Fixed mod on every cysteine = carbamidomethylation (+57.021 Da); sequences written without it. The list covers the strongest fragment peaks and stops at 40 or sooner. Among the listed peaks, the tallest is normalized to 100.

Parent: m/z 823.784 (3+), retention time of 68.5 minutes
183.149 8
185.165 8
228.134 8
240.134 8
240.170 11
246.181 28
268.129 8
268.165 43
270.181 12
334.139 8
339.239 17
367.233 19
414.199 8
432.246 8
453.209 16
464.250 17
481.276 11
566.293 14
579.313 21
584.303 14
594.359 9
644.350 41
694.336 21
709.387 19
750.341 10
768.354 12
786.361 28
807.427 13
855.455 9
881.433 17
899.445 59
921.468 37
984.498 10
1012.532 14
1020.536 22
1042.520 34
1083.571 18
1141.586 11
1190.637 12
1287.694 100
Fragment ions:
m/z 1287.69: y12
m/z 899.45: b9
m/z 268.17: int. AVP
m/z 644.35: y12++
m/z 921.47: y8
m/z 786.36: b8
m/z 246.18: y2
m/z 1020.54: y9
m/z 694.34: y6
m/z 579.31: y5
m/z 367.23: int. VPGL
m/z 1083.57: b11
m/z 881.43: b9-H2O
m/z 453.21: b5-H2O
m/z 1012.53: b10
m/z 566.29: b6-H2O
m/z 584.30: b6
m/z 807.43: y7
m/z 1190.64: y11
m/z 270.18: int. GLV
m/z 768.35: b8-H2O
m/z 481.28: int. PGLVN
m/z 594.36: int. PGLVNL
m/z 228.13: int. VQ
m/z 432.25: y4
m/z 334.14: int. DFA
m/z 268.13: b3-H2O
m/z 414.20: b4
Possible identities:
  Q[Deamidated]GVQGISDLIAVPGLVNLDFADVK (likely, 65%)
  QGVQ[Deamidated]GISDLIAVPGLVNLDFADVK (long shot, 30%)
The fragments leave the site open.
Protein: Cell division protein FtsZ (ftsZ, A3DCK4); Protein positions: 204-227; Organism: Acetivibrio thermocellus; Observed mass: 2468.330 Da

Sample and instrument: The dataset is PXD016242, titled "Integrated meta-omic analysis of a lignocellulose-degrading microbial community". The digesting enzyme was trypsin. Fragmentation: HCD; instrument: Q Exactive.